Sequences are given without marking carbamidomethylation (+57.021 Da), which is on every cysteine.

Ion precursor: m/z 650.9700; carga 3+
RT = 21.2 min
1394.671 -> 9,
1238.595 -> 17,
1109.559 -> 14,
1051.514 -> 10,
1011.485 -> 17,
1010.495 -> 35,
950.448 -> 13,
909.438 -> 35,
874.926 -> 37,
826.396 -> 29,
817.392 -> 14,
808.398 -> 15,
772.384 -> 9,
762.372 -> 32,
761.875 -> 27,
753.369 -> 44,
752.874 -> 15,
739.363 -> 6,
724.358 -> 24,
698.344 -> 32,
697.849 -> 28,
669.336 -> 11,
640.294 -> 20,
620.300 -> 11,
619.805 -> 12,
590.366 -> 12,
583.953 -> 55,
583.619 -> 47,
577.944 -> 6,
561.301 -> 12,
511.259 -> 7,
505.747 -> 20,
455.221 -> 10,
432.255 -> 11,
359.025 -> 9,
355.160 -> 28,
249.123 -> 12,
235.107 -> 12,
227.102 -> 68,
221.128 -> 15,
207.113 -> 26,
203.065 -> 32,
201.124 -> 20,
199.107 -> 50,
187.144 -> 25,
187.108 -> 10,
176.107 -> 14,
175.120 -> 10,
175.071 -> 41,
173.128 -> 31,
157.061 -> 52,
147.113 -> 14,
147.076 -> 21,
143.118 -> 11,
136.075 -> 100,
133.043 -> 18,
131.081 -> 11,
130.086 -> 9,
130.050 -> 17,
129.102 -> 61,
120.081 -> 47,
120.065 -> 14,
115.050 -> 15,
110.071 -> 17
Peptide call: SDPEQGVEVTGQYEREK
Confidence: 99%
Alternative assignments: none
Molecular formula: C81H127N23O33
Error: -4.3 ppm
Share of listed intensity explained: 56%
Protein: Inter-alpha-trypsin inhibitor heavy chain H4 (ITIH4, Q14624)
Location: 761-777
Neutral mass: 1949.888 Da
Peak assignments: y1-H2O = 129.102; y1-NH3 = 130.086; Y immonium = 136.075; y1 = 147.113; a2 = 175.071; b2 = 203.065; internal PEQ = 355.160; y3 = 432.255; y7++ = 455.221; y8++ = 505.747; y4 = 561.301; y15+++ = 583.619; y15+++ iso1 = 583.953; y10++ = 619.805; internal PEQGVE = 640.294; y11++ = 669.336; y12++ = 697.849; y5 = 724.358; y13-H2O++ = 752.874; y13-NH3++ = 753.369; y13++ = 761.875; y13++ iso1 = 762.372; y14-H2O++ = 817.392; y14++ = 826.396; y15++ = 874.926; y7 = 909.438; y8 = 1010.495; y9 = 1109.559; y10 = 1238.595; y12 = 1394.671

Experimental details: Origin (species): Homo sapiens. Sample details: material: urine; clinical group: healthy; extract: protein fraction (ultrafiltration retentate, digested); fraction: fraction 6; method: LC-MS/MS, Q Exactive. Fragmentation: HCD.